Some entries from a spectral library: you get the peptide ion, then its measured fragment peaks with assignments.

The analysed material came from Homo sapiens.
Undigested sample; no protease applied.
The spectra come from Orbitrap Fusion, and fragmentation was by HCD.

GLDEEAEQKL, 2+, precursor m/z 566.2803
84.044 16 immonium E-H2O
84.081 11 immonium K-NH3
86.096 67 immonium L/I
87.055 6
101.071 6 immonium Q
102.055 26 immonium E
118.086 12
129.102 34
132.102 9 y1
143.118 100 a2
171.113 33 b2
183.113 7
187.144 6
201.087 7 int(EA)
217.082 11 int(DE-CO)
225.171 5
226.082 6
229.118 17 int(LD)
239.150 11
240.135 18
244.093 12
245.077 21 int(DE)
257.161 5 int(QK)
260.197 23 y2
286.140 14 b3
312.119 5
361.172 7
371.229 9 y3-NH3
374.120 10 int(DEE)
388.256 10 y3
398.252 8
415.183 6 b4
445.157 6 int(DEEA)
499.294 7
500.733 27 b9²⁺
507.259 41
517.298 10 y4
527.294 10
528.297 11
543.279 6
544.226 8 b5
556.794 10
557.282 20
557.776 15
588.336 21 y5
615.263 9 b6
628.342 9
629.345 11
656.337 26
657.339 36
717.378 18 y6
742.428 7
744.305 8 b7
769.421 16
770.423 35
846.420 15 y7
872.364 15 b8
883.463 9
884.466 40
944.425 6 y8-NH3
961.447 53 y8
985.512 5
1000.458 11 b9
1013.508 21
P(correct): 0.99